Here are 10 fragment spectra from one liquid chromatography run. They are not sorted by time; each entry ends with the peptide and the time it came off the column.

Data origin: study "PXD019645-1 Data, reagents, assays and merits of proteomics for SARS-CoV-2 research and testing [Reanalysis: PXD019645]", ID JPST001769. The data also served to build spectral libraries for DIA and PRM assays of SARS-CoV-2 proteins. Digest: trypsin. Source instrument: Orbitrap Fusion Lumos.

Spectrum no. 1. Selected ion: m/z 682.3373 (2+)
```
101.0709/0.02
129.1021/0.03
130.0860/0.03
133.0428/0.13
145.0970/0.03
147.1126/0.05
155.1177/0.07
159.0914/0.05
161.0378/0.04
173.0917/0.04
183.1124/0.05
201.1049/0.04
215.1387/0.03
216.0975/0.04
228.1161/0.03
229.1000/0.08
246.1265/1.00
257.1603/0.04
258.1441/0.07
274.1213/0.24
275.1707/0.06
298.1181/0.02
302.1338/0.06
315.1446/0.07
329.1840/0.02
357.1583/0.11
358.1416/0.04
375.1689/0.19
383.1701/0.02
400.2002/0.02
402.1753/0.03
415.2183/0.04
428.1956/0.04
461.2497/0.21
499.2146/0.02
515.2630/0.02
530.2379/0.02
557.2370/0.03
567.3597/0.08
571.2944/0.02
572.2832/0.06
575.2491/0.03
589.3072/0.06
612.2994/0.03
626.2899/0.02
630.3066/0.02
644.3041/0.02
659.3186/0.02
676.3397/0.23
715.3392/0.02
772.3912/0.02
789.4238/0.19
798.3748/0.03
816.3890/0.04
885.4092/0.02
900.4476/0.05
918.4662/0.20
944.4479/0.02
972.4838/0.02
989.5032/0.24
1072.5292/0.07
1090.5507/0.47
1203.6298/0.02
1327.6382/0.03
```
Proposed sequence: C[Carbamidomethyl]LTAELSQWQK, 0.99
Peak identities:
147.1126,y1
275.1707,y2
461.2497,y3
589.3072,y4
676.3397,y5
789.4238,y6
918.4662,y7
989.5032,y8
1090.5507,y9
1203.6298,y10
274.1213,b2
375.1689,b3
575.2491,b5
129.1021,y1-H2O
130.0860,y1-NH3
257.1603,y2-H2O
258.1441,y2-NH3
571.2944,y4-H2O
572.2832,y4-NH3
659.3186,y5-NH3
772.3912,y6-NH3
900.4476,y7-H2O
972.4838,y8-NH3
357.1583,b3-H2O
428.1956,b4-H2O
557.2370,b5-H2O
885.4092,b8-H2O
133.0428,a1
246.1265,a2
145.0970,internal TA-CO
173.0917,internal TA
215.1387,internal LT
216.0975,internal SQ
302.1338,internal TAE
315.1446,internal QW
329.1840,internal LSQ
402.1753,internal SQW
415.2183,internal LTAE
515.2630,internal LSQW
530.2379,internal SQWQ
101.0709,imm Q
159.0914,imm W
Elution time: 10.3 minutes

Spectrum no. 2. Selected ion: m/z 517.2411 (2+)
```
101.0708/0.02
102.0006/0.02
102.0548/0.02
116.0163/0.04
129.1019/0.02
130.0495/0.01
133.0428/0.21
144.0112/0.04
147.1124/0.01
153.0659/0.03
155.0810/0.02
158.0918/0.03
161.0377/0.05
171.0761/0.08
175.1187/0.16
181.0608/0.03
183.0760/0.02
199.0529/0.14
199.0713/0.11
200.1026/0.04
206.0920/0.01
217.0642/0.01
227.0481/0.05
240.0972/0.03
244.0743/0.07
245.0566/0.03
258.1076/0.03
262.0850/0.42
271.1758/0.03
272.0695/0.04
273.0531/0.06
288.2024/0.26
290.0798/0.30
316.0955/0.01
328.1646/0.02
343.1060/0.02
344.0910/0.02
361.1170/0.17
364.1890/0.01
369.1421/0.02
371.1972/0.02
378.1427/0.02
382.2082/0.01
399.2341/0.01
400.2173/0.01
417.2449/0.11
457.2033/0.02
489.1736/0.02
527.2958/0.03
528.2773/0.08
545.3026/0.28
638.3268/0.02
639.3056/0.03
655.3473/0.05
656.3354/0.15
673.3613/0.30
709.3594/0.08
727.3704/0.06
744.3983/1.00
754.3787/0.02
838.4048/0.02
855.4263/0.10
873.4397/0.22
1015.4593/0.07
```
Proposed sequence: C[Carbamidomethyl]EAQQELR, 0.99
Peak identities:
175.1187,y1
288.2024,y2
417.2449,y3
545.3026,y4
673.3613,y5
744.3983,y6
873.4397,y7
290.0798,b2
361.1170,b3
489.1736,b4
158.0918,y1-NH3
271.1758,y2-NH3
399.2341,y3-H2O
400.2173,y3-NH3
527.2958,y4-H2O
528.2773,y4-NH3
655.3473,y5-H2O
656.3354,y5-NH3
727.3704,y6-NH3
364.1890,y6-NH3²⁺
855.4263,y7-H2O
272.0695,b2-H2O
343.1060,b3-H2O
133.0428,a1
262.0850,a2
200.1026,internal AQ
240.0972,internal QE-H2O
258.1076,internal QE
457.2033,internal EAQQ
101.0708,imm Q
102.0548,imm E
Elution time: 3.4 minutes

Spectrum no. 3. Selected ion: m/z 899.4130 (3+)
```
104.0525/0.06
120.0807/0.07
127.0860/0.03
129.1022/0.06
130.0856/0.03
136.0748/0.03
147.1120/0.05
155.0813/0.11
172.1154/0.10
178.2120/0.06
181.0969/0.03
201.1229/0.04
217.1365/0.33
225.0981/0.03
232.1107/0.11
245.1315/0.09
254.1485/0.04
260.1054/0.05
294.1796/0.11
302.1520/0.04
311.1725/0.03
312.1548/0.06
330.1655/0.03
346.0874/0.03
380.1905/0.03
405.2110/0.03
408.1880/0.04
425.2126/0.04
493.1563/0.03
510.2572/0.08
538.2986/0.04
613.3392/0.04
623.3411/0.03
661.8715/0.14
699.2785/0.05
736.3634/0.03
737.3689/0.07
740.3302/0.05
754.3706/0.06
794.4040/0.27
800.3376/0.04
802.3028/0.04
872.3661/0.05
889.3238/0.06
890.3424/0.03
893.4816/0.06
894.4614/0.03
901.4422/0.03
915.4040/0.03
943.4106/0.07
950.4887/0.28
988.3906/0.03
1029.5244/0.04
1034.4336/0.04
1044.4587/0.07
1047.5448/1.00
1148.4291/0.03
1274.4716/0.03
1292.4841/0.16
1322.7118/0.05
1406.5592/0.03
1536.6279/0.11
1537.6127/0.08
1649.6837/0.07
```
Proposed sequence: MLGSC[Carbamidomethyl]VSHATFDDDLPGVGNLSEFK, 0.99
Peak identities:
147.1120,y1
294.1796,y2
510.2572,y4
623.3411,y5
737.3689,y6
794.4040,y7
893.4816,y8
950.4887,y9
1047.5448,y10
245.1315,b2
302.1520,b3
872.3661,b8
943.4106,b9
1044.4587,b10
1536.6279,b14
1649.6837,b15
129.1022,y1-H2O
130.0856,y1-NH3
405.2110,y3-H2O
1029.5244,y10-H2O
217.1365,a2
127.0860,internal PG-CO
155.0813,internal PG
201.1229,internal LS
225.0981,internal SH
232.1107,internal C[Carbamidomethyl]V-CO
254.1485,internal PGV
260.1054,internal C[Carbamidomethyl]V
311.1725,internal PGVG
312.1548,internal LSE-H2O
330.1655,internal LSE
346.0874,internal DDD
425.2126,internal PGVGN
493.1563,internal FDDD
538.2986,internal PGVGNL
104.0525,imm M
120.0807,imm F
Elution time: 13.5 minutes

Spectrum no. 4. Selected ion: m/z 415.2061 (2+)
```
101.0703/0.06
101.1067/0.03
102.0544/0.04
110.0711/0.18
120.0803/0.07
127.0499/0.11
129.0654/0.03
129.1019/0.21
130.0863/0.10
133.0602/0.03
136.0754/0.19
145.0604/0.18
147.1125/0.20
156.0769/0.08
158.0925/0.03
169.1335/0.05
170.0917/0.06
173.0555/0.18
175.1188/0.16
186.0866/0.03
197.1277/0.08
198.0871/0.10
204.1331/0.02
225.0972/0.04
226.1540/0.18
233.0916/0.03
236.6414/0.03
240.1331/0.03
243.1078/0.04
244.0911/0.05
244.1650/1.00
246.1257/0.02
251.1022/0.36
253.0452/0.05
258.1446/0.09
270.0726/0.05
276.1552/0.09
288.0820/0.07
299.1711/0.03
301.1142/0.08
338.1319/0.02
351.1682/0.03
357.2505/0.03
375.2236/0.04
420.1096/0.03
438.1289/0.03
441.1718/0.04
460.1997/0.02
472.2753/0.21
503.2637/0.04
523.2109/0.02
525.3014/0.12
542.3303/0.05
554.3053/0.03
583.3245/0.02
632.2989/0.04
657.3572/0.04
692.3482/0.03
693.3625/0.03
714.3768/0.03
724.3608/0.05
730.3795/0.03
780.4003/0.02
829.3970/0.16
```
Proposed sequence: DGDQGLPK, 0.99
Peak identities:
147.1125,y1
244.1650,y2
357.2505,y3
542.3303,y5
657.3572,y6
714.3768,y7
173.0555,b2
288.0820,b3
129.1019,y1-H2O
130.0863,y1-NH3
226.1540,y2-H2O
525.3014,y5-NH3
270.0726,b3-H2O
145.0604,a2
299.1711,internal QGL
301.1142,internal GDQ
101.0703,imm Q
101.1067,imm K
Elution time: 4.4 minutes

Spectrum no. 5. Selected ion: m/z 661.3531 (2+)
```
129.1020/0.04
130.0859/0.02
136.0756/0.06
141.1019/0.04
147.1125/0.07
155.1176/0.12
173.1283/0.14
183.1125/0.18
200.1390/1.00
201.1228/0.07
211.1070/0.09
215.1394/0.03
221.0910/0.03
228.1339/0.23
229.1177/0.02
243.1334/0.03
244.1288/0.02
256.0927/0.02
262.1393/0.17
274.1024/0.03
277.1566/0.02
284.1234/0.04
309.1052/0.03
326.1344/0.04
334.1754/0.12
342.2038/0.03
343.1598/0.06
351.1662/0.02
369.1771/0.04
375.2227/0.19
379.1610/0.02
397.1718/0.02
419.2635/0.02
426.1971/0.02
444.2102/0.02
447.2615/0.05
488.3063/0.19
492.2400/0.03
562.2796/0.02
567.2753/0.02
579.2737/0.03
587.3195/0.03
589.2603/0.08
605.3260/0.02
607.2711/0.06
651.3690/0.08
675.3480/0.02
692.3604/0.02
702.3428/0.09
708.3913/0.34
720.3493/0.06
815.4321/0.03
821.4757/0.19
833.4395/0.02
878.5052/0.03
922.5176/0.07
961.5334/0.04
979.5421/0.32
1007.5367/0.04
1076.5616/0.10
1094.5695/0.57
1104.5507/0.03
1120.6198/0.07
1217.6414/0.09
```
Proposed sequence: NLDGTLGYLLDK, 0.99
Peak identities:
147.1125,y1
262.1393,y2
375.2227,y3
488.3063,y4
651.3690,y5
708.3913,y6
821.4757,y7
922.5176,y8
979.5421,y9
1094.5695,y10
228.1339,b2
343.1598,b3
129.1020,y1-H2O
130.0859,y1-NH3
244.1288,y2-H2O
961.5334,y9-H2O
1076.5616,y10-H2O
211.1070,b2-NH3
326.1344,b3-NH3
200.1390,a2
201.1228,internal LD-CO
215.1394,internal TL
221.0910,internal GY
229.1177,internal LD
256.0927,internal DGT-H2O
274.1024,internal DGT
334.1754,internal LGY
342.2038,internal LLD
447.2615,internal LGYL
136.0756,imm Y
Elution time: 13.8 minutes

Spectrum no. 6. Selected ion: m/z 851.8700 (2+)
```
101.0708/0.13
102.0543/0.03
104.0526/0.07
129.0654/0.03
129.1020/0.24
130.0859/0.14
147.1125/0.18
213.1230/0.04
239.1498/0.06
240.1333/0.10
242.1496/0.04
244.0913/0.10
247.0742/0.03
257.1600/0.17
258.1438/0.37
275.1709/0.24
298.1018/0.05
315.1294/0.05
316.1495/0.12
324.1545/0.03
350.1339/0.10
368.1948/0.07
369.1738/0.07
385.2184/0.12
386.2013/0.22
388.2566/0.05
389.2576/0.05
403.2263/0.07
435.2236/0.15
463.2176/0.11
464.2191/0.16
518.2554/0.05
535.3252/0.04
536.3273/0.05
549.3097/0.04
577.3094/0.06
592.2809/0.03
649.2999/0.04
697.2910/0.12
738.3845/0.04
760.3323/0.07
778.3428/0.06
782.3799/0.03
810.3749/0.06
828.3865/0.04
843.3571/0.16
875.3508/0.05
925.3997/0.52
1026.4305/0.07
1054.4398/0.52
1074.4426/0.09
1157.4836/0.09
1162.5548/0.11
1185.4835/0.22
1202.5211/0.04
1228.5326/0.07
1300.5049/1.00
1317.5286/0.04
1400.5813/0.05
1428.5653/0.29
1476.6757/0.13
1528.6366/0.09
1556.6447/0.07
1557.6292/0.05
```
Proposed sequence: [Gln->pyro-Glu]-QDAQDRLDEMDQQK, 0.99
Peak identities:
147.1125,y1
275.1709,y2
403.2263,y3
518.2554,y4
649.2999,y5
778.3428,y6
1162.5548,y9
1476.6757,y12
298.1018,b3
697.2910,b6
810.3749,b7
925.3997,b8
1054.4398,b9
1185.4835,b10
1300.5049,b11
1428.5653,b12
1556.6447,b13
129.1020,y1-H2O
130.0859,y1-NH3
257.1600,y2-H2O
258.1438,y2-NH3
385.2184,y3-H2O
386.2013,y3-NH3
760.3323,y6-H2O
875.3508,y7-H2O
782.3799,a7
1157.4836,a10
1400.5813,a12
1528.6366,a13
843.3571,parent-NH3²⁺
244.0913,internal QD
247.0742,internal MD
315.1294,internal DAQ
101.0708,imm Q
102.0543,imm E
104.0526,imm M
Elution time: 7.7 minutes

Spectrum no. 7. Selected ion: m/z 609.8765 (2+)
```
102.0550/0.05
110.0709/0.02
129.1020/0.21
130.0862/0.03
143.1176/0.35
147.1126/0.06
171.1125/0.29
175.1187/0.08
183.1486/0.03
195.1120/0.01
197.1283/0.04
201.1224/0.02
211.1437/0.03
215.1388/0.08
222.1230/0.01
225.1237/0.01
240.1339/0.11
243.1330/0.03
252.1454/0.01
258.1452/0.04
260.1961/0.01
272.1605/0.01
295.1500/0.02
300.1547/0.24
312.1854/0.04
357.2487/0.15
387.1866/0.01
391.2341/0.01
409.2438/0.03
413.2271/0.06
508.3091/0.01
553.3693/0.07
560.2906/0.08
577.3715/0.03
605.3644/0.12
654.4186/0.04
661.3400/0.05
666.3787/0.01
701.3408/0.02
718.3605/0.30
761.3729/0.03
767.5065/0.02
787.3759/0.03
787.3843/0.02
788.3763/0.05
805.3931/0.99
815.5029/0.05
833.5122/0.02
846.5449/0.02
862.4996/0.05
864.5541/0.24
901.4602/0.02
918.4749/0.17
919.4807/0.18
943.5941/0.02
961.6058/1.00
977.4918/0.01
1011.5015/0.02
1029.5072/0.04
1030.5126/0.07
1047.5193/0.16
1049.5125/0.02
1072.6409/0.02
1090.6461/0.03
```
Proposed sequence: KEPPLTPVPLK, 0.99
Peak identities:
147.1126,y1
260.1961,y2
357.2487,y3
553.3693,y5
654.4186,y6
767.5065,y7
864.5541,y8
961.6058,y9
1090.6461,y10
258.1452,b2
666.3787,b6
862.4996,b8
1072.6409,b10
129.1020,y1-H2O
130.0862,y1-NH3
846.5449,y8-H2O
943.5941,y9-H2O
240.1339,b2-H2O
409.2438,internal PPLT
508.3091,internal PLTPV
605.3644,internal PPLTPV
102.0550,imm E
Elution time: 7.7 minutes

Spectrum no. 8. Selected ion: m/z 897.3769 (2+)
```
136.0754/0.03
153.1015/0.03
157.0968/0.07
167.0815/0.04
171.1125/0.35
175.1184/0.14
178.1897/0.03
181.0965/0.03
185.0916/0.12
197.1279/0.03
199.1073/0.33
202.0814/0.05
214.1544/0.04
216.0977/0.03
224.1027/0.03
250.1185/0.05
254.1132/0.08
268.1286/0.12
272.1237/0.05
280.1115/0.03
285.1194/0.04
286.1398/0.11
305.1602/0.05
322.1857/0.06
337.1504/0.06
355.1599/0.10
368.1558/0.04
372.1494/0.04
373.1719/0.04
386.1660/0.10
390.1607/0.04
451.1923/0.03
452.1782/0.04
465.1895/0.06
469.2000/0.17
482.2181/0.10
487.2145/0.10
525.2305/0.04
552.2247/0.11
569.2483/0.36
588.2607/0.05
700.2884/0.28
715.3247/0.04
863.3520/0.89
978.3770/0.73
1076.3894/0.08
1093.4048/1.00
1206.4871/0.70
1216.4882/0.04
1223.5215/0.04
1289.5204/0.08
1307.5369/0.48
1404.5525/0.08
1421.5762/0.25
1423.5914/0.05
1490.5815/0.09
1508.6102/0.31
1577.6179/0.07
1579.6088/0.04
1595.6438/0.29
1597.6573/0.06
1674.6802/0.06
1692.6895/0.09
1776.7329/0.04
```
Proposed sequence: TPSSNTLDDYMSC[Carbamidomethyl]FR, 0.99
Peak identities:
175.1184,y1
322.1857,y2
482.2181,y3
569.2483,y4
700.2884,y5
863.3520,y6
978.3770,y7
1093.4048,y8
1206.4871,y9
1307.5369,y10
1421.5762,y11
1508.6102,y12
1595.6438,y13
1692.6895,y14
199.1073,b2
286.1398,b3
373.1719,b4
487.2145,b5
588.2607,b6
305.1602,y2-NH3
465.1895,y3-NH3
552.2247,y4-NH3
1289.5204,y10-H2O
1404.5525,y11-NH3
1577.6179,y13-H2O
1674.6802,y14-H2O
181.0965,b2-H2O
268.1286,b3-H2O
355.1599,b4-H2O
469.2000,b5-H2O
171.1125,a2
157.0968,internal PS-CO
167.0815,internal PS-H2O
185.0916,internal PS
202.0814,internal SN
216.0977,internal NT
254.1132,internal PSS-H2O
272.1237,internal PSS
386.1660,internal PSSN
390.1607,internal SSNT
136.0754,imm Y
Elution time: 12.1 minutes

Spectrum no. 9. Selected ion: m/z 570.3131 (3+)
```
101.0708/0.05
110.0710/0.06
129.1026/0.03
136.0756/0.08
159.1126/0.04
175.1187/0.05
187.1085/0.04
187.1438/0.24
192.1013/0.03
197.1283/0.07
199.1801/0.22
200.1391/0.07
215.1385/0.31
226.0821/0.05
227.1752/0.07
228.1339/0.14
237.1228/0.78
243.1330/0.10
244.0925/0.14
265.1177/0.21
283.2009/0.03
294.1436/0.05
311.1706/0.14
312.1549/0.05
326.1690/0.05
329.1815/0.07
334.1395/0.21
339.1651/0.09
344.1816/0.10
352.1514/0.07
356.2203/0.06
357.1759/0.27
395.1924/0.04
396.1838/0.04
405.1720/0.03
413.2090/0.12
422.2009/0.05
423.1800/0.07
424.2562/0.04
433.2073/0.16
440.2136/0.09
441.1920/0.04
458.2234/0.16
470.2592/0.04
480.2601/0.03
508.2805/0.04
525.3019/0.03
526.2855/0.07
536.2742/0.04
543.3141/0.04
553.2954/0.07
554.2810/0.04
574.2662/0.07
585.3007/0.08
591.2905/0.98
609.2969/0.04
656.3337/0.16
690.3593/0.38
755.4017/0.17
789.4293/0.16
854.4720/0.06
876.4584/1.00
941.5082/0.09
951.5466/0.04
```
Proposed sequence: IIEINGQSVVATAHEK, 0.99
Peak identities:
413.2090,y3
585.3007,y5
656.3337,y6
755.4017,y7
854.4720,y8
941.5082,y9
227.1752,b2
356.2203,b3
129.1026,y1-H2O
396.1838,y3-NH3
526.2855,y10-H2O²⁺
789.4293,y15-H2O²⁺
199.1801,a2
101.0708,imm Q
110.0710,imm H
Elution time: 8.2 minutes

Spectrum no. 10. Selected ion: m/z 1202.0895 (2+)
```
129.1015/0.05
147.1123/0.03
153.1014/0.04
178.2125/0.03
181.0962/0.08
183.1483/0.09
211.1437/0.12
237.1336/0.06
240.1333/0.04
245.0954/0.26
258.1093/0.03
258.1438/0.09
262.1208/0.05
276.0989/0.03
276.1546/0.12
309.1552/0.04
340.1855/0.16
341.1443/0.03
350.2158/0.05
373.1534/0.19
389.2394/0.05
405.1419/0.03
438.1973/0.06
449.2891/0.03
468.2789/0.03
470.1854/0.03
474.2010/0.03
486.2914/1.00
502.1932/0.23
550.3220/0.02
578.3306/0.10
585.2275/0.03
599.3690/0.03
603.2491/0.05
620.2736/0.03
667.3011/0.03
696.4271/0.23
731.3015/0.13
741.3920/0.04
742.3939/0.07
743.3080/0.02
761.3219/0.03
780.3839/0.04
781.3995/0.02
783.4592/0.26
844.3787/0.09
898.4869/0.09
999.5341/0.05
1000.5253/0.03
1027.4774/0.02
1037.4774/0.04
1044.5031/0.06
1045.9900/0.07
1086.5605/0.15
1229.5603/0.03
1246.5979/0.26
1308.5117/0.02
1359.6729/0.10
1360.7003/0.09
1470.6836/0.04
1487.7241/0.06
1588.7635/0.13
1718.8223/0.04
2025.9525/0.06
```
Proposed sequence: LSLPM[Oxidation]QETQLC[Carbamidomethyl]STDSPLPLEK, 0.99
Peak identities:
147.1123,y1
276.1546,y2
389.2394,y3
486.2914,y4
599.3690,y5
696.4271,y6
783.4592,y7
898.4869,y8
999.5341,y9
1086.5605,y10
1246.5979,y11
1359.6729,y12
1487.7241,y13
1588.7635,y14
1044.5031,b9
129.1015,y1-H2O
258.1438,y2-H2O
468.2789,y4-H2O
1229.5603,y11-NH3
1027.4774,b9-NH3
183.1483,internal LP-CO
211.1437,internal LP
245.0954,internal PM[Oxidation]
258.1093,internal QE
276.0989,internal M[Oxidation]Q
340.1855,internal PLE
373.1534,internal PM[Oxidation]Q
405.1419,internal M[Oxidation]QE
502.1932,internal PM[Oxidation]QE
550.3220,internal PLPLE
731.3015,internal PM[Oxidation]QETQ
Elution time: 13.0 minutes